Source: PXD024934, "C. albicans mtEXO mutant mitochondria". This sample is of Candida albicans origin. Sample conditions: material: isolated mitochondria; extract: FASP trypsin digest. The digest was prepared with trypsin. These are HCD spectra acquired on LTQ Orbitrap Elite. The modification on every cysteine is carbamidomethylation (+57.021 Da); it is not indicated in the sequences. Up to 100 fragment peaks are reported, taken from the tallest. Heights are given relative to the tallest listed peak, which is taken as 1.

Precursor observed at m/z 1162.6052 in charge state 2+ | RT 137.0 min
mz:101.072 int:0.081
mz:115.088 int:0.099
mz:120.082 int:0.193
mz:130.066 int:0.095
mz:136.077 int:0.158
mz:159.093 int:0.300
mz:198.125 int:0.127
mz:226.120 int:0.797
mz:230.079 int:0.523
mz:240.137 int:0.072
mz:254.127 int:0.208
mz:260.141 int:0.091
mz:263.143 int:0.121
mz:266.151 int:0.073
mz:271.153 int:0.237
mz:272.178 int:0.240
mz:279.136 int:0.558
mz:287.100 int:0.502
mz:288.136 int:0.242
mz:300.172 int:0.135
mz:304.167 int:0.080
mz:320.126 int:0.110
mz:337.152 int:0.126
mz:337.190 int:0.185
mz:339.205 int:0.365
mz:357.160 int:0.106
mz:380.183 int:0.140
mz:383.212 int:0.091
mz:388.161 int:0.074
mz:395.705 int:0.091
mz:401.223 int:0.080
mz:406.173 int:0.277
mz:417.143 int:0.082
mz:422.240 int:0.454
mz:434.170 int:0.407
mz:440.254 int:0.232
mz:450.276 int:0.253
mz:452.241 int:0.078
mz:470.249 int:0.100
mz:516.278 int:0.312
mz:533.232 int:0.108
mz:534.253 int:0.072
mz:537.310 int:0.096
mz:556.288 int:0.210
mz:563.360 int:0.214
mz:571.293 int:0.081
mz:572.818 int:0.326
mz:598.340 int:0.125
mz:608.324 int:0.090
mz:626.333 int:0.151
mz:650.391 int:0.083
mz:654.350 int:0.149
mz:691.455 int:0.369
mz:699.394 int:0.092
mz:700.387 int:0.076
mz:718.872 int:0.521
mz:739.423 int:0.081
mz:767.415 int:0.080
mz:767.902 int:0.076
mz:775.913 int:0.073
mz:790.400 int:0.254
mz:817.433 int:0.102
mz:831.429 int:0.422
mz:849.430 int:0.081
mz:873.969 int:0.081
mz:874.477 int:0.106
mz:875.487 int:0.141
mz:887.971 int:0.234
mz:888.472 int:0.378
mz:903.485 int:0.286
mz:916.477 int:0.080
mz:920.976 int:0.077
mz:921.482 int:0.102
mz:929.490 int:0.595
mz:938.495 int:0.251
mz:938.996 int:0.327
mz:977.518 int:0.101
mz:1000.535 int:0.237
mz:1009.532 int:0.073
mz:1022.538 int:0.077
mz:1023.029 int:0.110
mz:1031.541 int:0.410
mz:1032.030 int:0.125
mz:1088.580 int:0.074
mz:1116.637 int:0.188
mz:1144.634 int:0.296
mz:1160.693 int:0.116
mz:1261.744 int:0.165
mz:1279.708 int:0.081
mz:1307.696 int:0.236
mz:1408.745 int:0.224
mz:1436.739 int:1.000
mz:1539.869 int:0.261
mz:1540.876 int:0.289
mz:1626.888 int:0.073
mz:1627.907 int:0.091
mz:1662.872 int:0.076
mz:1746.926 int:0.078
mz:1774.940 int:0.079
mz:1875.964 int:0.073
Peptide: NRPTSPHLQIYEPQLTWIM
Match confidence: firm, 99%
Modifications: none
Formula: C106H162N28O29S
Calculated monoisotopic mass: 2323.1783 Da
Mass error: +7.5 ppm
Explained intensity: 47%
Backbone bonds with an ion: 12 of 18
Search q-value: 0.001
From protein: Uncharacterized protein (CAALFM_C201690WA, Q5ALU6)
What each peak is: 101.07 is immonium Q, 136.08 is immonium Y, 159.09 is immonium W, 254.13 is b2-NH3, 263.14 is y2, 271.15 is b2, 339.21 is internal PQL, 383.21 is internal LTW-H2O, 401.22 is internal LTW, 440.25 is internal PQLT, 516.28 is b9 2+, 556.29 is b5, 572.82 is b10 2+, 626.33 is internal PQLTW, 654.35 is b11 2+, 718.87 is b12 2+, 739.42 is internal PQLTWI, 790.40 is b7, 831.43 is b14 2+, 875.49 is a8, 887.97 is b15 2+, 888.47 is y7, 903.49 is b8, 929.49 is b16-H2O 2+, 938.50 is b16 2+, 939.00 is b16 2+ isotope, 1022.54 is b17-H2O 2+, 1023.03 is b17-NH3 2+, 1031.54 is b9, 1116.64 is a10, 1144.63 is b10, 1307.70 is b11, 1408.75 is a12, 1436.74 is b12, 1774.94 is b15